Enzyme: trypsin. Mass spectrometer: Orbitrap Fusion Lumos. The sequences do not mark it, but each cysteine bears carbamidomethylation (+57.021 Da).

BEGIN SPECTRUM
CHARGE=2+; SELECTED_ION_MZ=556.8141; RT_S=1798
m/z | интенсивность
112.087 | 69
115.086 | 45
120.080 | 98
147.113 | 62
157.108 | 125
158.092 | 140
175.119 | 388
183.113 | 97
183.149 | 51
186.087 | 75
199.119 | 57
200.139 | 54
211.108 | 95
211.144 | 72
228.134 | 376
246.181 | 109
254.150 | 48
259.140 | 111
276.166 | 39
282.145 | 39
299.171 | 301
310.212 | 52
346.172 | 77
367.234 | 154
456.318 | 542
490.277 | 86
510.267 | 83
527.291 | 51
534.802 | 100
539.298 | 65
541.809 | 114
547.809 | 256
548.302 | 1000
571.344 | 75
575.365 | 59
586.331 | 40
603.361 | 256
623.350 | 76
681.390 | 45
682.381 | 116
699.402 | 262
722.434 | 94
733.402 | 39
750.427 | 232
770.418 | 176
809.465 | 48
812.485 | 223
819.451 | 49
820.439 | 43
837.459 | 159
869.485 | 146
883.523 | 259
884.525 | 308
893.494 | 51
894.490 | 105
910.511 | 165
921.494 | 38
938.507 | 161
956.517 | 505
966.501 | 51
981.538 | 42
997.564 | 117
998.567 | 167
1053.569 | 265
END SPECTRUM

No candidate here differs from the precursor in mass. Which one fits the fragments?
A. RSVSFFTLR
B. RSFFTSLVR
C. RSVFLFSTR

C, peptide RSVFLFSTR.

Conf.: 0.99
Annotated peaks: 112.087 = imm R-NH3, 120.080 = imm F, 157.108 = y1-H2O, 158.092 = y1-NH3, 175.119 = y1, 259.140 = y2-NH3, 276.166 = y2, 346.172 = y3-NH3, 490.277 = b4, 510.267 = y4, 547.809 = prec-H2O(2+), 548.302 = prec-NH3(2+), 575.365 = a5, 586.331 = b5-NH3, 603.361 = b5, 623.350 = y5, 722.434 = a6, 733.402 = b6-NH3, 750.427 = b6, 770.418 = y6, 809.465 = a7, 819.451 = b7-H2O, 820.439 = b7-NH3, 837.459 = b7, 869.485 = y7, 910.511 = a8, 938.507 = b8, 956.517 = y8
Further peaks fit a co-eluting peptide: INAIQDPIVK (2+, m/z 555.83): 147.113 = y1, 228.134 = b2, 246.181 = y2, 299.171 = b3, 456.318 = y4, 571.344 = y5, 699.402 = y6, 812.485 = y7, 883.523 = y8, 997.564 = y9